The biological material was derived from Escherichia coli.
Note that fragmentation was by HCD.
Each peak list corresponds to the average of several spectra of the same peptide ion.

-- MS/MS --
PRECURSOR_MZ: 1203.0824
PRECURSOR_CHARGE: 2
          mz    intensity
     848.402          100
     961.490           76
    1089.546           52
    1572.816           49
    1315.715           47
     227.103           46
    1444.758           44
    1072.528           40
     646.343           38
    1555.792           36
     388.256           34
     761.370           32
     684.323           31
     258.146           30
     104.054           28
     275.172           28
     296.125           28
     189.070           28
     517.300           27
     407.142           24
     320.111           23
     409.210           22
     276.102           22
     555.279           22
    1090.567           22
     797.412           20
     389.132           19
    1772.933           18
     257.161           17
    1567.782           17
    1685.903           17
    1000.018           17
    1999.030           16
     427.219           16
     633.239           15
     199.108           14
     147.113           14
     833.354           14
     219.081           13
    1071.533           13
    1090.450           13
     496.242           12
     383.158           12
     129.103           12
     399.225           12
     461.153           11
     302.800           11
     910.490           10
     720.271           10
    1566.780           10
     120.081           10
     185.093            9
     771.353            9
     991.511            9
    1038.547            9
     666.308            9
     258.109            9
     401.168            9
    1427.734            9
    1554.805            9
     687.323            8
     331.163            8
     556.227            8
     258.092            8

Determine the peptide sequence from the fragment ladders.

The precursor sits at m/z 1203.0824 with charge 2+, so the neutral mass is 2404.150 Da.

The y ladder begins at 19.018 (water plus a proton) and is read from the C-terminus:
y1 147.113: +128.095 = K
y2 275.172: +128.059 = Q
y3 388.256: +113.084 = L/I
y4 517.300: +129.044 = E
y5 646.343: +129.043 = E
y6 761.370: +115.027 = D
y7 848.402: +87.032 = S
y8 961.490: +113.088 = L/I
y9 1089.546: +128.056 = Q
y11 1315.715: +226.169 = a mass that would fit L/I + L/I
y12 1444.758: +129.043 = E
y13 1572.816: +128.058 = Q
y14 1685.903: +113.087 = L/I
y15 1772.933: +87.030 = S
y17 1999.030: +226.097 = a gap, perhaps E + P
Remaining mass between the last y ion and MH+: 406.13 = an unassigned stretch

From a start of one proton (1.007), the b ions read from the N-terminal end:
b2 189.070: +188.063 = a gap, perhaps G + M, or S + T
b3 320.111: +131.041 = M
b4 407.142: +87.031 = S
b6 633.239: +226.097 = a gap, perhaps E + P
b7 720.271: +87.032 = S
b8 833.354: +113.083 = L/I
b10 1090.450: +257.096 = a gap, perhaps E + Q

What the steps support is {188.063}MS{226.097}SLQE{226.169}QLSDEELQK; they leave the rest open. L stands for leucine or isoleucine, which have the same mass.

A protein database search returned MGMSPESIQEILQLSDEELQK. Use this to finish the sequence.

188.063 = MG (calculated 188.062)
226.097 = PE (calculated 226.095)
226.169 = IL (calculated 226.168)
Calculated mass 2404.150 Da; observed 2404.150 Da.

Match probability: 0.99
Identified fragments: 848.402 (y7), 961.490 (y8), 1089.546 (y9), 1572.816 (y13), 1315.715 (y11), 227.103 (int(PE)), 1444.758 (y12), 1072.528 (y9-NH3), 646.343 (y5), 1555.792 (y13-NH3), 388.256 (y3), 761.370 (y6), 684.323 (int(PESIQE)), 258.146 (y2-NH3), 104.054 (imm. M), 275.172 (y2), 189.070 (b2), 517.300 (y4), 407.142 (b4), 320.111 (b3), 276.102 (int(GMS)), 555.279 (int(PESIQ)), 1090.567 (y9 13C), 389.132 (b4-H2O), 1772.933 (y15), 257.161 (y2-H2O), 1685.903 (y14), 1000.018 (y17++), 1999.030 (y17), 427.219 (int(PESI)), 633.239 (b6), 199.108 (int(PE-CO)), 147.113 (y1), 833.354 (b8), 219.081 (int(MS)), 1071.533 (y9-H2O), 1090.450 (b10), 129.103 (y1-H2O), 461.153 (int(SDEE)), 720.271 (b7), 185.093 (int(SP)), 991.511 (y17-NH3++), 258.109 (int(QE)), 401.168 (int(SPES)), 1427.734 (y12-NH3), 1554.805 (y13-H2O), 258.092 (int(GMS-H2O))